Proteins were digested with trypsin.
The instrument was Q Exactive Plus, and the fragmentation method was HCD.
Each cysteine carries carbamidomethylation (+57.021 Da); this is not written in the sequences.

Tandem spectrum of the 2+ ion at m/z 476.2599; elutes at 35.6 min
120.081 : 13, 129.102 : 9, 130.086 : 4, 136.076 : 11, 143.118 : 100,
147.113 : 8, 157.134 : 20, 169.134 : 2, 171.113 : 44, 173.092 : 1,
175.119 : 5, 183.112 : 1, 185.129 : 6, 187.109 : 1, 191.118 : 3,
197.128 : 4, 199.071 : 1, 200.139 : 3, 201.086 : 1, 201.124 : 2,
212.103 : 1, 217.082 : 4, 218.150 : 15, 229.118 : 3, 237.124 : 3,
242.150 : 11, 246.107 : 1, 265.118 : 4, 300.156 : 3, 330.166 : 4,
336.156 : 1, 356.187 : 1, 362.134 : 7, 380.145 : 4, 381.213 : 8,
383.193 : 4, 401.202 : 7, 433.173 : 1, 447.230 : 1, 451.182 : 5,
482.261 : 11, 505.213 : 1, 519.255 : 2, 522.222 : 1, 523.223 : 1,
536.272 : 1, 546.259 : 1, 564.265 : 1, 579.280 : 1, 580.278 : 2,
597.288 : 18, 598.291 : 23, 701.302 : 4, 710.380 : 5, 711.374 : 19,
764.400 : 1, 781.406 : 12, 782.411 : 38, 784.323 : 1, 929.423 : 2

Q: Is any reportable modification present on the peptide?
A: No, nothing to report.

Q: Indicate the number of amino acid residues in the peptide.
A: It has 9 residues.

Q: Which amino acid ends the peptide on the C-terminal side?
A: K, that is, lysine.

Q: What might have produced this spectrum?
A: GLAIDTYAK [secure, 99%]

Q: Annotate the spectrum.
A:
ion	m/z
y1-H2O	129.102
y1-NH3	130.086
immonium Y	136.076
a2	143.118
y1	147.113
LA-CO internal	157.134
b2	171.113
LA internal	185.129
DT-H2O internal	199.071
y2-H2O	200.139
y2-NH3	201.124
DT internal	217.082
y2	218.150
ID internal	229.118
TY-CO internal	237.124
b3	242.150
TY internal	265.118
AID internal	300.156
IDT internal	330.166
TYA internal	336.156
DTY-H2O internal	362.134
DTY internal	380.145
y3	381.213
AIDT internal	401.202
DTYA internal	451.182
y4	482.261
y5-H2O	579.280
y5	597.288
y7	781.406